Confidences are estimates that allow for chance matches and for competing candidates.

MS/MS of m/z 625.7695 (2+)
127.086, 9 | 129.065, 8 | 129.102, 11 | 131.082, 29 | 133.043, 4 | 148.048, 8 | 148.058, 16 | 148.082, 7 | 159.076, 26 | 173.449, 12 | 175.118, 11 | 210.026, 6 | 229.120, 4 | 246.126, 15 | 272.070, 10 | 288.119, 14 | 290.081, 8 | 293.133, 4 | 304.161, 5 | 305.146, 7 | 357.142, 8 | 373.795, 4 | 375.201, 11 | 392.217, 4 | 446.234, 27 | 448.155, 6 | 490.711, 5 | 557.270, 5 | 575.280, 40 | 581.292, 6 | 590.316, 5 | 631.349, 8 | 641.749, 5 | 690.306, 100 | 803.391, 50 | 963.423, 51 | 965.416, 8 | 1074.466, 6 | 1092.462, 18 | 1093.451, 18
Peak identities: 175.12 -> y1 +R, 304.16 -> y2 +E, 375.20 -> y3 +A, 446.23 -> y4 +A, 575.28 -> y5 +E, 690.31 -> y6 +D, 803.39 -> y7 +I, 963.42 -> y8 +C[+57.0215], 1092.46 -> y9 +E, 159.08 -> b2 +SA, 288.12 -> b3 +E, 448.16 -> b4 +C[+57.0215], 557.27 -> y5-H2O, 131.08 -> a2, 229.12 -> internal-ID, 272.07 -> internal-EC[+57.0215]-H2O, 290.08 -> internal-EC[+57.0215], 133.04 -> Imm-C(cam)
Leading candidate: SAEC[+57.0215]IDEAAER, probability 99%
Precursor error: -0.0 ppm
Explained intensity: 70%
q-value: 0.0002
Protein: Xaa-Arg dipeptidase (PM20D2, Q8IYS1)
Taxon: Homo sapiens
Order taken from the database: S1-A2

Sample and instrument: Organism of origin: Homo sapiens. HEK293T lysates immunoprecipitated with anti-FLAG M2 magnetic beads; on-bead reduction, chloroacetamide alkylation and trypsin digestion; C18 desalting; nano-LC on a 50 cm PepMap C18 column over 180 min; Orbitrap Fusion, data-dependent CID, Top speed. Sample conditions: strain: HEK293T; material: cells; genotype: 3x-FLAG empty vector; treatment: anti-FLAG pull-down; extract: anti-FLAG immunoprecipitation. Cleavage enzyme: trypsin. Spectra were recorded on Orbitrap Fusion using HCD fragmentation.